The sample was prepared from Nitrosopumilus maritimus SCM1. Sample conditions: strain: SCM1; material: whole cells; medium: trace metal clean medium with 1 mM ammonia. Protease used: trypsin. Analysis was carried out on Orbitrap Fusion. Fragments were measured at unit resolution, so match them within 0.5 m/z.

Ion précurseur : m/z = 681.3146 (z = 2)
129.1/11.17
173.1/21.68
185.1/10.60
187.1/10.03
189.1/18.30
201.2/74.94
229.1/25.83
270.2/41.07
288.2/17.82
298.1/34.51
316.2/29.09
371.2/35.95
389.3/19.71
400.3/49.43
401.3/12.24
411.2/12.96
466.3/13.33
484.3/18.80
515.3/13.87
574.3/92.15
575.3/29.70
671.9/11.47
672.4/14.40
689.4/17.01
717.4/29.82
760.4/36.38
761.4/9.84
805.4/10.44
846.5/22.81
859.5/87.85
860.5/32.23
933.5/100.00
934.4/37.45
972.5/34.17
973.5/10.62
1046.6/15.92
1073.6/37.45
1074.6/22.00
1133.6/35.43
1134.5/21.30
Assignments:
933.5: y8+
201.2: a2+
400.3: y3+
934.4: y8+ isotope
1133.6: y10+
298.1: b3-H2O+
717.4: y6+
316.2: b3+
229.1: b2+
846.5: y7+
1134.5: y10+ isotope
288.2: a3+
1046.6: y9+
672.4: precursor-H2O++
515.3: y4+
411.2: b4-H2O+
Potential peptides: {"DISLSESDDPQR": "99%"}
Modifications: none
Formula: C54H88N16O25
Error: +2.9 ppm
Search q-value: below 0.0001
Protein: Uncharacterized protein (Nmar_1437, A9A3S1)
Observed mass: 1360.615 Da